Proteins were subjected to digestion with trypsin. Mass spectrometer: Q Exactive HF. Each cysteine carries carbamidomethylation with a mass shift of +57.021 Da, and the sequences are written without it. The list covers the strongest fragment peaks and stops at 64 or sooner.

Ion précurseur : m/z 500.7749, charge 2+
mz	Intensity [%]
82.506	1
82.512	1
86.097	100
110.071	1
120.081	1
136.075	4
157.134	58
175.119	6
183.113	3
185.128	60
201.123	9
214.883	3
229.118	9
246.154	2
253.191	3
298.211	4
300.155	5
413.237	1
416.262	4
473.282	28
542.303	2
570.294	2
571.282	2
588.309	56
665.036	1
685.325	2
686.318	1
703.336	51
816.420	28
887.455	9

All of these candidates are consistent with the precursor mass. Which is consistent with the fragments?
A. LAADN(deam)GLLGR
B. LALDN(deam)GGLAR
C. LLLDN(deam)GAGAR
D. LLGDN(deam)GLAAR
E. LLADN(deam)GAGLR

Final answer: B, LALDN(deam)GGLAR.

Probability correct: 99%
Peak labels:
immonium L/I	86.10
b2+	185.13
a2+	157.13
y6+	588.31
y7+	703.34
y5+	473.28
y8+	816.42
y9+	887.46
internal-LD	229.12
internal-LD-CO	201.12
y1+	175.12
internal-ALD	300.16
y4+	416.26
b3+	298.21
y6-NH3+	571.28
y7-H2O+	685.33
y2+	246.15
b4+	413.24